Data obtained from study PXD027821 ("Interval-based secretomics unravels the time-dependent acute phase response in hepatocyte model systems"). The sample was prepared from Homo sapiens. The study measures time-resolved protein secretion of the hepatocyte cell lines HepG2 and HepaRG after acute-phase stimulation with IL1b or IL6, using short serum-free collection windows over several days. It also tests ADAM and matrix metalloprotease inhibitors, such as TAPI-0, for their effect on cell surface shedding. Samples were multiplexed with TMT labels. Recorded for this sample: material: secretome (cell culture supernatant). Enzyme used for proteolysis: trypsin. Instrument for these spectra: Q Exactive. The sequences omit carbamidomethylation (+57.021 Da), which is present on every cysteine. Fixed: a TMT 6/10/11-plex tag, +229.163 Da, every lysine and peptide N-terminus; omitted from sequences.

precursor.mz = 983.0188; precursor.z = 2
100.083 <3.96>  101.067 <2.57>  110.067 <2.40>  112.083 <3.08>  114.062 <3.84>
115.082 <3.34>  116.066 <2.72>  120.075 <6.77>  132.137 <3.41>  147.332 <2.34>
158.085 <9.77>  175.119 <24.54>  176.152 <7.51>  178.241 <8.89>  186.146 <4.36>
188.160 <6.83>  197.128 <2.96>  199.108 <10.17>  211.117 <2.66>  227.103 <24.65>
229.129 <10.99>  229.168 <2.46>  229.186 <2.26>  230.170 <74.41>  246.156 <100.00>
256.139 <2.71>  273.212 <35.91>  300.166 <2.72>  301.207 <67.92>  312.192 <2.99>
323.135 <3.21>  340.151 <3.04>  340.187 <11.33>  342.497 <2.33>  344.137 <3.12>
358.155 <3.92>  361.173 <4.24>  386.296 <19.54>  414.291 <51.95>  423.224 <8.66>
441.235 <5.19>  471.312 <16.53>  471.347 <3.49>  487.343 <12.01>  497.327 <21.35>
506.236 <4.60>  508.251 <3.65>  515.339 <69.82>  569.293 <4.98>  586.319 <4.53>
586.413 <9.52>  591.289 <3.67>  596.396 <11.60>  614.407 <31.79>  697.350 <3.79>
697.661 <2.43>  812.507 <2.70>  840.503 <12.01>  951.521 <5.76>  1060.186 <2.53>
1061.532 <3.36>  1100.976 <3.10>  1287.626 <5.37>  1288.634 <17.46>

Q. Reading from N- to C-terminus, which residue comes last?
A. R (arginine).

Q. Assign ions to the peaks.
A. y1 (175.119) | y2 (246.156) | y4 (508.251) | b1 (301.207) | b2 (414.291) | b3 (515.339) | b4 (614.407) | b6 (840.503) | y2-NH3 (229.129) | y5-CH4SO (591.289) | y9-CH4SO (1061.532) | y11-CH4SO (1287.626) | b3-H2O (497.327) | b4-H2O (596.396) | a1 (273.212) | a2 (386.296) | a3 (487.343) | a4 (586.413) | a6 (812.507) | internal VP (197.128) | internal PE-CO (199.108) | internal PE (227.103) | internal PEL (340.187) | internal PELT (441.235) | internal PELTQ (569.293) | internal PELTQQ (697.350) | cleaved tag (230.170)

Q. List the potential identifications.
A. ALTVPELTQQM[Oxidation]FDAR
Assignment confidence: secure

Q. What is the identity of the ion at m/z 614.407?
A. m/z 614.407 corresponds to b4, i.e. the first 4 residues (ALTV), charge 1+.